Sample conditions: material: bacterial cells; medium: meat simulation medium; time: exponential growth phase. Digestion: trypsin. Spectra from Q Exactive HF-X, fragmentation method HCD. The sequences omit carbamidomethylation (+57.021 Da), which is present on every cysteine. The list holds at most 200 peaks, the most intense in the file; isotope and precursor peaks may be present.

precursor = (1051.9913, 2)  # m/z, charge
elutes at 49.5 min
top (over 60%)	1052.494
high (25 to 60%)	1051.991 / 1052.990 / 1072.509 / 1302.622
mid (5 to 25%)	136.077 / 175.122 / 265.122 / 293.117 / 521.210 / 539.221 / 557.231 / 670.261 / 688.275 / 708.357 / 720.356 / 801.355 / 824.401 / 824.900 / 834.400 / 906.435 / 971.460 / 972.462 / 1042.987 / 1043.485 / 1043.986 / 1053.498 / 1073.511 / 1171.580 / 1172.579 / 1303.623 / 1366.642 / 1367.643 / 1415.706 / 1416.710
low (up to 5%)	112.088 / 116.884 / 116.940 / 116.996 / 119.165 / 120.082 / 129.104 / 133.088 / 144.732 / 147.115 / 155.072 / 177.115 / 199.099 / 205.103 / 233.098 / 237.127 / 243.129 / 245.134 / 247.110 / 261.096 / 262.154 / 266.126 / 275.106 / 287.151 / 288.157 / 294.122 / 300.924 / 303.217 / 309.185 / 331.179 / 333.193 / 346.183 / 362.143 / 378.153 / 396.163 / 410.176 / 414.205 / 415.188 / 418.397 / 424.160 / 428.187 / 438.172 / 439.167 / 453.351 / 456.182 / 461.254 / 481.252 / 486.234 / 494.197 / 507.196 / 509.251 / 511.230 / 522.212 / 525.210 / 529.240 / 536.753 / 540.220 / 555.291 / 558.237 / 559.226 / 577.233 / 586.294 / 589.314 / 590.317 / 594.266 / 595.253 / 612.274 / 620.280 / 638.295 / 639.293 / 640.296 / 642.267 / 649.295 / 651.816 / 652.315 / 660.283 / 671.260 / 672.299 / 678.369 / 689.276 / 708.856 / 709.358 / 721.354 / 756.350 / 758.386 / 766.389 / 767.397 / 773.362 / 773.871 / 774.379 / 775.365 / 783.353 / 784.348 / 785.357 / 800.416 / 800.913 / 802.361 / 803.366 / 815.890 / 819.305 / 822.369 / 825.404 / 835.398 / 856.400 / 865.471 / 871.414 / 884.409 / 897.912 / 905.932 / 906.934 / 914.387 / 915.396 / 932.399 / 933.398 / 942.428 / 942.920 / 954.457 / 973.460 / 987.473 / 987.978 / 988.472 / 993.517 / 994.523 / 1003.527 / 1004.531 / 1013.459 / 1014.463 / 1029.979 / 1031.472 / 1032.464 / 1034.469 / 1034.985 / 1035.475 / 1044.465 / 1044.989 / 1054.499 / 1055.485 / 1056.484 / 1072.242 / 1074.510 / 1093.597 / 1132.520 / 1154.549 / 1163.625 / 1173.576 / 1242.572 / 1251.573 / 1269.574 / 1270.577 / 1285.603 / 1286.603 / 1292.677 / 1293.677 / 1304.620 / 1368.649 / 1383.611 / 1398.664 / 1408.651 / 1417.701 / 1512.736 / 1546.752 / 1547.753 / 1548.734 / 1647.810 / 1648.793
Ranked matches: {"EYYTMIMVTHNMQQASR": "99%"}
Modifications: none; Molecular formula: C89H139N25O28S3; Precursor error: +14.1 ppm; Bonds covered: 16 of 16; Observed mass: 2101.968 Da
Marked peaks:
precursor^2 isotope: 1052.494
precursor^2: 1051.991
precursor^2 2nd isotope: 1052.990
y9: 1072.509
y11: 1302.622
y10: 1171.580
y11 isotope: 1303.623
y8: 971.460
y9 isotope: 1073.511
precursor-17^2: 1043.485
b4-18: 539.221
y12: 1415.706
precursor-17^2 isotope: 1043.986
y10 isotope: 1172.579
b5-18: 670.261
y7: 834.400
b2: 293.117
a2: 265.122
immonium Y: 136.077
precursor^2 3rd isotope: 1053.498
b4: 557.231
precursor-18^2: 1042.987
b5: 688.275
y8 isotope: 972.462
b6: 801.355
y12 isotope: 1416.710
y14^2 isotope: 824.900
y15^2 isotope: 906.435
y6: 720.356
y14^2: 824.401
y1: 175.122
y12^2: 708.357
b3: 456.182
y13: 1546.752
b6-18: 783.353
y11 2nd isotope: 1304.620
y3: 333.193
y15^2: 905.932
y13 isotope: 1547.753
y5: 589.314
b6 isotope: 802.361
y7 isotope: 835.398
y11^2: 651.816
y13^2 isotope: 774.379
b7: 932.399
y10 2nd isotope: 1173.576
y4: 461.254
y12 2nd isotope: 1417.701
y12^2 isotope: 708.856
int(TM): 233.098
b4-18 isotope: 540.220
y9 2nd isotope: 1074.510
b5-18 isotope: 671.260
y13^2: 773.871
y14: 1647.810
y2: 262.154
b3-18: 438.172
b5 isotope: 689.276
b2-18: 275.106
y8 2nd isotope: 973.460
a6: 773.362
y11^2 isotope: 652.315
int(TMI): 346.183
y15^2 2nd isotope: 906.934
y16^2: 987.473
b8-18: 1013.459
b4 isotope: 558.237
b8: 1031.472
int(YTM-18): 378.153
a5: 660.283
y14^2 2nd isotope: 825.404
b7-18: 914.387
y16^2 isotope: 987.978
y10^2: 586.294
y11-17: 1285.603
a3: 428.187
y9-17: 1055.485
int(YTMI): 509.251
y16^2 2nd isotope: 988.472
y6 isotope: 721.354
b2 isotope: 294.122
int(YTM): 396.163
y12^2 2nd isotope: 709.358
b7 isotope: 933.398
y8^2: 486.234
b6 2nd isotope: 803.366
y9^2: 536.753
b8-18 isotope: 1014.463
int(MI): 245.134
a2 isotope: 266.126
y5 isotope: 590.317
b10-18: 1251.573
int(TM-28): 205.103
b10: 1269.574
y10-17: 1154.549
y14-17^2: 815.890
b9: 1132.520
y11-17 isotope: 1286.603
a4: 529.240
y9-17 isotope: 1056.484
int(YYTM): 559.226
immonium R-17: 112.088
b7-18 isotope: 915.396